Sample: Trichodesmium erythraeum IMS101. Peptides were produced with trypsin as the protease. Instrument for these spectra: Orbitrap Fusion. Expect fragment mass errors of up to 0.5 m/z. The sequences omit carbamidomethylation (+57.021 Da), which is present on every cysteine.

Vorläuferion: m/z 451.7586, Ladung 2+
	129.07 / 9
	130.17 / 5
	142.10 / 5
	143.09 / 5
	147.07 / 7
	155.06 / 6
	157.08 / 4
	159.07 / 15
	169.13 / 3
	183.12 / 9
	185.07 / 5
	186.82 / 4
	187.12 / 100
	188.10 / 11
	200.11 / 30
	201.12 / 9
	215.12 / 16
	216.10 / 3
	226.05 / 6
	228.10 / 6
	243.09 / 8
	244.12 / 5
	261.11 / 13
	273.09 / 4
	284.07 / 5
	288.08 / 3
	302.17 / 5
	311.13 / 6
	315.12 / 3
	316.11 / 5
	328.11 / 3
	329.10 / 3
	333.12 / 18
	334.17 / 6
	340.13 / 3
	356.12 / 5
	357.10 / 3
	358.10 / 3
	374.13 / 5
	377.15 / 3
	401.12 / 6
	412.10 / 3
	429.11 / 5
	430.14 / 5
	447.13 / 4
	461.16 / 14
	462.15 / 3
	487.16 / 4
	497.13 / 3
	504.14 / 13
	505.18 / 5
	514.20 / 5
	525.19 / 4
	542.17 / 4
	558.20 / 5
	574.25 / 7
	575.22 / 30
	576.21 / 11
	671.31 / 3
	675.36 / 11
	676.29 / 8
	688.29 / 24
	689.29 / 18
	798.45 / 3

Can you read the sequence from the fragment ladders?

From precursor m/z 451.7586 and charge 2+, the neutral mass comes to 901.503 Da.

Starting from water plus a proton (19.018), the y series reads from the C-terminus:
y1 147.07: +128.05 = K/Q
y2 333.12: +186.05 = W
y3 447.13: +114.01 = N
y4 504.14: +57.01 = G
y5 575.22: +71.08 = A
y6 688.29: +113.07 = L/I
Step from the last y ion to MH+: 214.22 = a gap that may be D + V, or L/I + T (this step gives no order)

b series | from N-terminus | start H+ (1.007):
b2 215.12: +214.11 = a gap that may be D + V, or L/I + T (this step gives no order)
b3 328.11: +112.99 = L/I

Putting the steps together: {214.11}LAGNW(K/Q). This is not a full sequence. L = Leu or Ile.

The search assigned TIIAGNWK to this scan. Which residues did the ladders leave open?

214.11: TI, 214.132 by calculation
The whole peptide comes to 901.502 Da, against 901.503 measured.

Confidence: 99%
Identified fragments:
ion	m/z
y1	147.07
y2	333.12
y3	447.13
y4	504.14
y5	575.22
y6	688.29
b2	215.12
b3	328.11
y1-H2O	129.07
y2-H2O	315.12
y2-NH3	316.11
y3-H2O	429.11
y3-NH3	430.14
y4-NH3	487.16
y5-NH3	558.20
y6-NH3	671.31
a2	187.12
imm. W	159.07
y4 isotope	505.18
y5 isotope	576.21